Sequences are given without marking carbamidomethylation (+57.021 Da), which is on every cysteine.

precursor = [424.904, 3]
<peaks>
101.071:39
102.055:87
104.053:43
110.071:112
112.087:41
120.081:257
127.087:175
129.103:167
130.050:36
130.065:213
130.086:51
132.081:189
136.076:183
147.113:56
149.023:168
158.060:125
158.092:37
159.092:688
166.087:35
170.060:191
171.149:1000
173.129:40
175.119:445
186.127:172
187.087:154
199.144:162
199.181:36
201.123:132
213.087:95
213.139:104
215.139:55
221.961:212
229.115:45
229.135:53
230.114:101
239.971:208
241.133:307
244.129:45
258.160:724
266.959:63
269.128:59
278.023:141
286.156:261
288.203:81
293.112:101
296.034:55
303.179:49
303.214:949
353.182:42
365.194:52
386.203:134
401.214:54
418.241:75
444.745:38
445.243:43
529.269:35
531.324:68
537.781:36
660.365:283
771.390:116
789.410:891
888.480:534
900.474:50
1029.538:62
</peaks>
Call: VVWVEELDKR
Est. probability: 50%
Other contenders: VVWVEEIDKR (confidence 50%)
The I/L forms fit the peaks equally well.
Interpreted peaks (best match):
<peaks>
101.071:39 none
102.055:87 E immonium
104.053:43 none
110.071:112 none
112.087:41 R-NH3 immonium
120.081:257 none
127.087:175 none
129.103:167 none
130.050:36 none
130.065:213 none
130.086:51 none
132.081:189 none
136.076:183 none
147.113:56 none
149.023:168 none
158.060:125 none
158.092:37 y1-NH3
159.092:688 W immonium
166.087:35 none
170.060:191 none
171.149:1000 a2
173.129:40 none
175.119:445 y1
186.127:172 none
187.087:154 none
199.144:162 b2
199.181:36 none
201.123:132 none
213.087:95 none
213.139:104 none
215.139:55 none
221.961:212 none
229.115:45 none
229.135:53 none
230.114:101 none
239.971:208 none
241.133:307 none
244.129:45 DK internal
258.160:724 VW-CO internal
266.959:63 none
269.128:59 none
278.023:141 none
286.156:261 VW internal
288.203:81 none
293.112:101 none
296.034:55 none
303.179:49 none
303.214:949 y2
353.182:42 none
365.194:52 none
386.203:134 y6-H2O 2+
401.214:54 y3-NH3
418.241:75 y3
444.745:38 y7 2+
445.243:43 none
529.269:35 y8-NH3 2+
531.324:68 y4
537.781:36 y8 2+
660.365:283 y5
771.390:116 none
789.410:891 y6
888.480:534 y7
900.474:50 none
1029.538:62 none
</peaks>

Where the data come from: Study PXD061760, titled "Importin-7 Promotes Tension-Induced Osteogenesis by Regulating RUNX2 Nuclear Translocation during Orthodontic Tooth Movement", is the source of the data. The specimen is from Rattus norvegicus. Sample conditions: material: bone marrow mesenchymal stem cells (lysate); pull-down: IgG control; extract: immunoprecipitate. The protease used was trypsin. The mass spectrometer used for acquisition was Q Exactive. Note that fragments of known charge are reported as if singly charged.